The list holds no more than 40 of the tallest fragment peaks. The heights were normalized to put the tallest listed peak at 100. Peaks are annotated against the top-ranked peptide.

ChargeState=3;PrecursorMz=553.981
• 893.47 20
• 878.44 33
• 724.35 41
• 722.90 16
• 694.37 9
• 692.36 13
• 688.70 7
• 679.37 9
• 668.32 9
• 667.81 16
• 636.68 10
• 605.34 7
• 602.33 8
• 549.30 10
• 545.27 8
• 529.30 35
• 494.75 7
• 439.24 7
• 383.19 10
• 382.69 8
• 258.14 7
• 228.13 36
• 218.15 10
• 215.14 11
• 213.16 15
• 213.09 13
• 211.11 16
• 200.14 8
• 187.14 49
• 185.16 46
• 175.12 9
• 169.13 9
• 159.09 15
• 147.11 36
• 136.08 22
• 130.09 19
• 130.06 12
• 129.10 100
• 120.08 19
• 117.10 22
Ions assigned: 147.11 is y1; 218.15 is y2; 722.90 is y13²⁺; 129.10 is y1-H2O; 130.09 is y1-NH3; 200.14 is y2-H2O; 120.08 is F immonium
Candidate peptides: {"KSPVAKDVDLEFLAK": "60%"}
Observed mass: 1658.921 Da

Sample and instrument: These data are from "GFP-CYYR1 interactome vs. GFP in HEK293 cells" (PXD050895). Source organism: Homo sapiens. The sample was digested using trypsin. Acquired on Q Exactive HF-X with HCD.